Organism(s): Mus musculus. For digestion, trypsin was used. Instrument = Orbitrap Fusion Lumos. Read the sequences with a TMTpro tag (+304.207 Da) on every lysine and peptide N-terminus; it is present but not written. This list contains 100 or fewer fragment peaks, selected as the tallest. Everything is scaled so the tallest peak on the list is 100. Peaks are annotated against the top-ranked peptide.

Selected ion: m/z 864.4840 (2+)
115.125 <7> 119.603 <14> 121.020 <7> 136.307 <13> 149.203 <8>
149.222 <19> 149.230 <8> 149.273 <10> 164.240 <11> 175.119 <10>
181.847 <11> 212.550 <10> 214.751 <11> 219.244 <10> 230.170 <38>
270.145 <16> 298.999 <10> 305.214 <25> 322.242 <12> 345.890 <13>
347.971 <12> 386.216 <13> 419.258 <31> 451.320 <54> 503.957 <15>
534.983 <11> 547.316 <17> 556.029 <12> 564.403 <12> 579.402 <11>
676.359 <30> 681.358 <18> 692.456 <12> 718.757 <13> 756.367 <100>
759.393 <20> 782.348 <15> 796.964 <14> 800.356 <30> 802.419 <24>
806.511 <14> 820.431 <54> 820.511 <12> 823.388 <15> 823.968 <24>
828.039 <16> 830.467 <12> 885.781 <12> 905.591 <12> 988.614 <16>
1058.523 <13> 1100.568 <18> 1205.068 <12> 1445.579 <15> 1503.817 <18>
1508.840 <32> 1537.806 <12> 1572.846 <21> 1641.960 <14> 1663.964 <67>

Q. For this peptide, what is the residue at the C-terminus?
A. K, lysine.

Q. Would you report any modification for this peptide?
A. Yes, this peptide carries oxidation on M4.

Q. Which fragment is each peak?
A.
| m/z | ion |
|---|---|
| 451.320 | y1 |
| 419.258 | b1 |
| 676.359 | b3 |
| 305.214 | intact tag |
| 759.393 | b4-CH4SO |
| 1100.568 | b7-CH4SO |
| 547.316 | b2 |
| 988.614 | y6-CH4SO |
| 823.388 | b4 |
| 806.511 | y4 |
| 692.456 | y3 |
| 564.403 | y2 |

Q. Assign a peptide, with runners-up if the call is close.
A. NQEM[Oxidation]VNQIK
Posterior probability: 0.99